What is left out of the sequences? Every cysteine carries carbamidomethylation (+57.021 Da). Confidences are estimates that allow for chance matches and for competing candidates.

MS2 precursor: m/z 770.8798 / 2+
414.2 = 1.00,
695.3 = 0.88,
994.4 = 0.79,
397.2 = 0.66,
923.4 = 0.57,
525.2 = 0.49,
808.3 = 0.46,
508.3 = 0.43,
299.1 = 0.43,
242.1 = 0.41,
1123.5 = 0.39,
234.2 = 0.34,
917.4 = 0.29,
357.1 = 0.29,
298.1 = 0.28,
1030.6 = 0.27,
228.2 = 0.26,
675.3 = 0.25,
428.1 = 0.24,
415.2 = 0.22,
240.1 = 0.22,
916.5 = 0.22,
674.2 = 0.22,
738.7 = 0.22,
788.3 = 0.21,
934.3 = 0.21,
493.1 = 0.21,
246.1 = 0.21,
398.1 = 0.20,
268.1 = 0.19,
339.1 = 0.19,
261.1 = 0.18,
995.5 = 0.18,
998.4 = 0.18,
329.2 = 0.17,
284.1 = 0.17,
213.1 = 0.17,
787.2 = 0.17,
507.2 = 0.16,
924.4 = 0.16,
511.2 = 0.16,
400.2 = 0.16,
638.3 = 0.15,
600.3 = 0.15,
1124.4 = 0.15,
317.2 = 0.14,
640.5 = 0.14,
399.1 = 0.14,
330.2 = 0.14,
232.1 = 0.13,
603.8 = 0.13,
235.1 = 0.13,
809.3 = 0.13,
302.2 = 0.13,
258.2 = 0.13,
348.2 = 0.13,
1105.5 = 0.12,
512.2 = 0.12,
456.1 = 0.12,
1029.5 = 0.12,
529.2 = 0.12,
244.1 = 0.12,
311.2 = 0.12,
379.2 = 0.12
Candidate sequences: {"ATSGTEADIGLQYSK": "confident, 99%"}
Elemental formula: C65H105N17O26 | Precursor mass error: +2.2 ppm | Bond coverage: 10 of 14 | Stretches of unproven order: A1-G4, S14-K15
Peak annotations: 695.3 [y6] | 994.4 [y9] | 397.2 [y3] | 923.4 [y8] | 525.2 [y4] | 808.3 [y7] | 299.1 [b4-H2O] | 242.1 [b3-H2O] | 1123.5 [y10] | 234.2 [y2] | 398.1 [y3 M+1] | 995.5 [y9 M+1] | 998.4 [b11-H2O] | 507.2 [y4-H2O] | 924.4 [y8 M+1] | 400.2 [b5-H2O] | 638.3 [y5] | 1124.4 [y10 M+1] | 317.2 [b4] | 232.1 [a3] | 809.3 [y7 M+1] | 1105.5 [y10-H2O] | 529.2 [b6-H2O]

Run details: Biological source: Bacillus subtilis subsp. subtilis NCIB 3610 = ATCC 6051 = DSM 10. Sample details: strain: NCIB 3610; material: pellicle biofilm cells; time: 28 h. The protein sample was treated with trypsin for digestion. Peptide fragmentation: HCD. Low-resolution MS/MS; allow 0.5 m/z on fragment masses.